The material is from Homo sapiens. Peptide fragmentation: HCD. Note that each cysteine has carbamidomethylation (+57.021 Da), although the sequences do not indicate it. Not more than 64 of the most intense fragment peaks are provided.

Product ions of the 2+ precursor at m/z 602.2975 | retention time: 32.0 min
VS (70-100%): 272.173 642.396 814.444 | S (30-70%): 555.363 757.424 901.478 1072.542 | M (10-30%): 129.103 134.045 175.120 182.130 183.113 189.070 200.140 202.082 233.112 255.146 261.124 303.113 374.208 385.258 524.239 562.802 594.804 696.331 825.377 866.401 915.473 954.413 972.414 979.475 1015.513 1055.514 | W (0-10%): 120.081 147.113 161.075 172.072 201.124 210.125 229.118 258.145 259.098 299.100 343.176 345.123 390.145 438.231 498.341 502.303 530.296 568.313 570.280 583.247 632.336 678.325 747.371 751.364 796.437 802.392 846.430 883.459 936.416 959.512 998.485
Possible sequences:
  MGNSGDSGLIPR (secure)
Modified residues: none | Elemental formula: C48H82N16O18S | Intensity explained: 59% | Bond coverage: 11 of 11 | From protein: Kinesin-like protein KIF16B (KIF16B, Q96L93) | Protein positions: 113-124 | Taxon: Homo sapiens
Assignments: 175.120 is y1, 272.173 is y2, 385.258 is y3, 498.341 is y4, 555.363 is y5, 642.396 is y6, 757.424 is y7, 814.444 is y8, 901.478 is y9, 1015.513 is y10, 1072.542 is y11, 189.070 is b2, 303.113 is b3, 390.145 is b4, 255.146 is y2-NH3, 796.437 is y8-H2O, 883.459 is y9-H2O, 998.485 is y10-NH3, 1055.514 is y11-NH3, 161.075 is a2, 172.072 is internal GN, 202.082 is internal NS, 258.145 is internal SGL